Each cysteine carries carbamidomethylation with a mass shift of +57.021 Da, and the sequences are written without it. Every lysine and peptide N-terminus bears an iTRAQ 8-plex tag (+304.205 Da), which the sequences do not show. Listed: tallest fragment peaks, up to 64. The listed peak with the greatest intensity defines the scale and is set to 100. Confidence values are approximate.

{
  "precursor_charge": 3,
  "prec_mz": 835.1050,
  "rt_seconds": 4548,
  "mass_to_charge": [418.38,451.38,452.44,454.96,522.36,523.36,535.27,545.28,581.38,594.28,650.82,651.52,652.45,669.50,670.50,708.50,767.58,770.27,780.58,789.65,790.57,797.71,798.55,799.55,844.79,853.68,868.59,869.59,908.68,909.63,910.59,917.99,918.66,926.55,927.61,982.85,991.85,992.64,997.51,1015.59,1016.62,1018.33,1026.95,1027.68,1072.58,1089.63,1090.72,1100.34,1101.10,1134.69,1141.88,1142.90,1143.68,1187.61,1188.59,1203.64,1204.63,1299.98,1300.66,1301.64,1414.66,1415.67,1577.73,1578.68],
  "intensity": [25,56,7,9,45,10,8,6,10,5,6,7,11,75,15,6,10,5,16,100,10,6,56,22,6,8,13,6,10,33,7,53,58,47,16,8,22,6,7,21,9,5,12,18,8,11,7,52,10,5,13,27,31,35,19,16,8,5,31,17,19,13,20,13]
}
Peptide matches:
* IYADTFGDINYQEFAK (prob. 99%)
Molecular formula: C102[13C]14H171N25[15N]2O34; Monoisotopic mass: 2502.2892 Da; Precursor mass error: +1.6 ppm; Intensity explained: 71%; Bonds covered: 14 of 15; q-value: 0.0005; Protein: 116 kDa U5 small nuclear ribonucleoprotein component (Eftud2, F1LM66); Position in protein: 323-338; Neutral mass: 2502.293 Da
Fragment assignments: b1 (418.38); y1 (451.38); y1 isotope (452.44); y2 (522.36); y2 isotope (523.36); y6++ (545.28); b2 (581.38); b8++ (594.28); b9++ (650.82); y3-H2O (651.52); b3 (652.45); y3 (669.50); y3 isotope (670.50); b4 (767.58); b11++ (789.65); y4 (798.55); y4 isotope (799.55); b12++ (853.68); b5 (868.59); b5 isotope (869.59); b13++ (917.99); y5 (926.55); y5 isotope (927.61); b14++ (991.85); b6-H2O (997.51); b6 (1015.59); b6 isotope (1016.62); b15++ (1026.95); y6 (1089.63); y6 isotope (1090.72); b8 (1187.61); b8 isotope (1188.59); y7 (1203.64); y7 isotope (1204.63); b9 (1300.66); b9 isotope (1301.64); b10 (1414.66); b10 isotope (1415.67); b11 (1577.73); b11 isotope (1578.68)

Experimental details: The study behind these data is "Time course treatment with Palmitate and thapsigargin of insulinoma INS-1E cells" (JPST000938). Sample organism: Rattus rattus. Rat INS-1E insulinoma cells were treated with palmitate or thapsigargin over a time course (0, 4, 16, 24 h) in biological duplicate, each set labelled with iTRAQ 8-plex. The study maps the beta-cell proteome response to lipotoxicity and ER stress. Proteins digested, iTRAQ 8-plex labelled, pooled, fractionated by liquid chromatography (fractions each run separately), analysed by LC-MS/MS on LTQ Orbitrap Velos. Experimental condition: material: INS-1E insulinoma cells; strain: INS-1E. The digestion used trypsin. Acquisition: CID on LTQ Orbitrap Velos. Fragment masses are of low resolution, good to about 0.5 m/z.